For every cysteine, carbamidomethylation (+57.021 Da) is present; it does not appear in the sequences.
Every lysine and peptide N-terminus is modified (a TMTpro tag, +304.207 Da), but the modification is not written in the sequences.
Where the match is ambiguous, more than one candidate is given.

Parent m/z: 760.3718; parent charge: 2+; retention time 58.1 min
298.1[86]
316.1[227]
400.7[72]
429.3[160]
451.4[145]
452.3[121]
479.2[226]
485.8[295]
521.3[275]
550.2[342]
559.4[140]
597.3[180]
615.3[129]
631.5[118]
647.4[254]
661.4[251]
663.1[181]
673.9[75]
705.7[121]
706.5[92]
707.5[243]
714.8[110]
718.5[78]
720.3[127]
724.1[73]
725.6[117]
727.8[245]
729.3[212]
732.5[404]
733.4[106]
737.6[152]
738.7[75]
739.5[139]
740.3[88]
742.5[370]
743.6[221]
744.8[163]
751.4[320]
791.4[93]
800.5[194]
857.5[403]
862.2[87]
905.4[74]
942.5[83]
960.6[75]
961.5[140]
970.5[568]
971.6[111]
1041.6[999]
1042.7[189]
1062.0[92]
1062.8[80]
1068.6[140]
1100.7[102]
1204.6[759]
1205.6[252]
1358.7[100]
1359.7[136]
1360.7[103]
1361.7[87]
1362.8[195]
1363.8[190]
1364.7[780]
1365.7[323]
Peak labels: y(2)-H2O = 298.1 | y(2) = 316.1 | b(1) = 452.3 | y(3) = 479.2 | y(4) = 550.2 | b(2)-H2O = 597.3 | b(2) = 615.3 | y(6) = 720.3 | b(3) = 729.3 | p-H2O++ = 751.4 | y(7) = 791.4 | b(4) = 800.5 | b(5) = 857.5 | y(8) = 905.4 | b(6) = 970.5 | b(6) 13C = 971.6 | b(7) = 1041.6 | b(7) 13C = 1042.7 | y(9) = 1068.6 | b(8) = 1204.6 | b(8) 13C = 1205.6 | b(9) = 1364.7 | b(9) 13C = 1365.7
Proposed sequence: FYNAGLAYCH
Estimated probability: 99%
Mods: only the fixed ones; Formula: C64[13C]7H99N15[15N]2O18S; Bonds covered: 9 of 9; Species: Homo sapiens; Termini: one end was not made by the enzyme; Order not shown by the fragments: none

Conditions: Material from Homo sapiens was analysed. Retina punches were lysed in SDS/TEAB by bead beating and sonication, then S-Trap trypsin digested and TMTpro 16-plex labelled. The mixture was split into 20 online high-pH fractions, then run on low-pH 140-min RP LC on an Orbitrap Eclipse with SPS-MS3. Sample details: material: retina (macular punch inferior to fovea); mixed in multiplex: post-mortem interval 12 h and 18 h, 7 donors; fraction: high pH fraction 30% acetonitrile. The proteins had been digested by trypsin. For these measurements the instrument was Orbitrap Eclipse and fragmentation was done by CID. Fragments were measured at unit resolution, so match them within 0.5 m/z.